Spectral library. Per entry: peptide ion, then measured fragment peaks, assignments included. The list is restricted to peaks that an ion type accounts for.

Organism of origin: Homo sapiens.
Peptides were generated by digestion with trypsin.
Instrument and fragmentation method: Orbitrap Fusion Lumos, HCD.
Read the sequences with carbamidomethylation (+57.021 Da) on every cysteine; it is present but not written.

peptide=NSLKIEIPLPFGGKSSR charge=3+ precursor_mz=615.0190
#1 (175.12 6) = y(1)
#2 (202.08 7) = b(2)
#3 (418.23 100) = y(8)²⁺
#4 (439.76 9) = b(8)-NH3²⁺
#5 (448.27 21) = b(8)²⁺
#6 (523.29 14) = y(10)²⁺
#7 (591.32 18) = y(6)
#8 (609.35 17) = parent-NH3³⁺
#9 (685.39 12) = b(6)
#10 (738.39 12) = y(7)
#11 (764.94 9) = y(14)²⁺
#12 (798.47 63) = b(7)
#13 (835.44 99) = y(8)
#14 (1008.61 39) = b(9)
ID confidence: very strong

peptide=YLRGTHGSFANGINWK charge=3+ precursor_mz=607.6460
#1 (147.11 18) = y(1)
#2 (159.09 30) = imm W
#3 (364.70 26) = b(6)²⁺
#4 (393.21 53) = b(7)²⁺
#5 (436.72 63) = b(8)²⁺
#6 (447.23 17) = y(3)
#7 (501.25 21) = b(9)-H2O²⁺
#8 (510.26 52) = b(9)²⁺
#9 (545.78 53) = b(10)²⁺
#10 (560.31 55) = y(4)
#11 (601.64 46) = parent-H2O³⁺
#12 (601.97 100) = parent-NH3³⁺
#13 (602.80 25) = b(11)²⁺
#14 (617.35 18) = y(5)
#15 (631.31 29) = b(12)²⁺
#16 (728.38 18) = b(6)
#17 (731.38 36) = y(6)
#18 (744.87 37) = b(14)²⁺
#19 (802.42 50) = y(7)
#20 (949.49 48) = y(8)
#21 (1093.55 27) = y(10)
ID confidence: very strong

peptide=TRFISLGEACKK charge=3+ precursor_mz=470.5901
#1 (129.10 38) = y(1)-H2O
#2 (147.11 30) = y(1)
#3 (303.17 14) = b(5)²⁺
#4 (346.67 16) = y(6)²⁺
#5 (388.23 21) = b(7)²⁺
#6 (403.21 23) = y(7)²⁺
#7 (464.59 14) = parent-H2O³⁺
#8 (506.27 16) = y(4)
#9 (518.31 13) = b(4)
#10 (587.33 40) = b(5)-H2O
#11 (605.34 100) = b(5)
#12 (635.32 21) = y(5)
#13 (692.34 98) = y(6)
#14 (805.43 15) = y(7)
#15 (904.48 18) = b(8)
ID confidence: very strong